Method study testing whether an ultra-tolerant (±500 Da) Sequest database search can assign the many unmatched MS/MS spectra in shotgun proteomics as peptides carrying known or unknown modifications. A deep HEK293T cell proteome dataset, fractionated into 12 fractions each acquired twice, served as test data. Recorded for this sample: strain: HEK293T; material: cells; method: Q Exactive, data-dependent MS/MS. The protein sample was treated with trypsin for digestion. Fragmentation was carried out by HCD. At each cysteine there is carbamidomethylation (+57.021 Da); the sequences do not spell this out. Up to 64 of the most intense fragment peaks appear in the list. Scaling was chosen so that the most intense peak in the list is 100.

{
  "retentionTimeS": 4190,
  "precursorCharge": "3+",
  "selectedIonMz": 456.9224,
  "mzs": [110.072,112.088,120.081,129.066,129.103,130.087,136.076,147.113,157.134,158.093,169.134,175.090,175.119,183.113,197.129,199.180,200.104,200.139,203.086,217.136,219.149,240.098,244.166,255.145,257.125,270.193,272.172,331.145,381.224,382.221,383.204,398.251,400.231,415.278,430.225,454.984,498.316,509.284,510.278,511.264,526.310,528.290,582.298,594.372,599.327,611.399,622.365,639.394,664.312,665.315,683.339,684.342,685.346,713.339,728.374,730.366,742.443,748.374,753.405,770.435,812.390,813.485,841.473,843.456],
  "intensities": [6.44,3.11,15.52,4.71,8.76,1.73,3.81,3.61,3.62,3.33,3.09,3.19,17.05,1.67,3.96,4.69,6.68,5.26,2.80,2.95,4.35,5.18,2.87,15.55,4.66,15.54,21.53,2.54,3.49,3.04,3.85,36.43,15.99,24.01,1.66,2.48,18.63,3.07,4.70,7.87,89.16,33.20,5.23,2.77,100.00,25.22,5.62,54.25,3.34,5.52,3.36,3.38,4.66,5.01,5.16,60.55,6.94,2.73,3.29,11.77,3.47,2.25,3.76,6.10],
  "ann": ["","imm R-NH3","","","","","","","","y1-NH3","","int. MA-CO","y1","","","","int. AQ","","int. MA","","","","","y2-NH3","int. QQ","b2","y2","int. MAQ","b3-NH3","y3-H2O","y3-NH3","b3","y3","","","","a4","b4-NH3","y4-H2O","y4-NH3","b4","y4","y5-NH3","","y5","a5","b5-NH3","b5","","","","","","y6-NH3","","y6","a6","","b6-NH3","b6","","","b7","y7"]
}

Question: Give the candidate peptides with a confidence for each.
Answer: RLQQLMAQQPR
ID confidence: 99%

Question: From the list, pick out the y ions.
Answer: y1, y2, y3, y4, y5, y6 and y7.

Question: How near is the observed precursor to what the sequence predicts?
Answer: Expected m/z 456.9225; deviation -0.2 ppm.

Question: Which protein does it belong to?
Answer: DNA repair protein XRCC3 (XRCC3, O43542), residues 150 to 160.